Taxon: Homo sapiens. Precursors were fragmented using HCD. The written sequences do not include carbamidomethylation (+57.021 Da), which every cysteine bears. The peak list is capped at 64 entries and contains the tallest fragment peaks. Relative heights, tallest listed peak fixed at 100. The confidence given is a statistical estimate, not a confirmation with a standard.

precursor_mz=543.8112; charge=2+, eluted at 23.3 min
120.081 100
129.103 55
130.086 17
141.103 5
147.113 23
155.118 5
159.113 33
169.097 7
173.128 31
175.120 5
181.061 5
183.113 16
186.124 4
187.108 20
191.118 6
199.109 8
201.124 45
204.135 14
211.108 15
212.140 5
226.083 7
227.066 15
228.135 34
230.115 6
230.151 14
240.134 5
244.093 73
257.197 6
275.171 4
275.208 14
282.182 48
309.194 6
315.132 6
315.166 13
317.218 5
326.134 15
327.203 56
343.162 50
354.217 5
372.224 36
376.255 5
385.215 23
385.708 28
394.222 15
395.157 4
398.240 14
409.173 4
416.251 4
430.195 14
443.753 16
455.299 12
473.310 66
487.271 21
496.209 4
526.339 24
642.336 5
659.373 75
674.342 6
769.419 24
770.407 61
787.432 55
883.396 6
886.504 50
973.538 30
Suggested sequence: LSVQDAPTKK 0.99
Modifications: none
Elemental formula: C47H83N13O16
Calculated monoisotopic mass: 1085.6081 Da
Error: -0.2 ppm
Backbone bonds with an ion: 8 of 9
Protein's organism: Homo sapiens
Fragment ions:
- y1, 147.113
- y2, 275.208
- y3, 376.255
- y4, 473.310
- y6, 659.373
- y7, 787.432
- y7++, 394.222
- y8, 886.504
- y8++, 443.753
- y9, 973.538
- y9++, 487.271
- b2, 201.124
- y1-H2O, 129.103
- y1-NH3, 130.086
- y2-H2O, 257.197
- y4-H2O, 455.299
- y5-H2O, 526.339
- y7-H2O, 769.419
- y7-NH3, 770.407
- y7-H2O++, 385.215
- y7-NH3++, 385.708
- b2-H2O, 183.113
- b3-H2O, 282.182
- a2, 173.128
- int(AP-CO), 141.103
- int(SV-CO), 159.113
- int(AP), 169.097
- int(SV), 187.108
- int(PT), 199.109
- int(TK-H2O), 212.140
- int(VQ), 228.135
- int(TK), 230.151
- int(QD), 244.093
- int(PTK-H2O), 309.194
- int(QDA), 315.132
- int(SVQ), 315.166
- int(PTK), 327.203
- int(VQD), 343.162
- int(APTK), 398.240
- int(SVQD), 430.195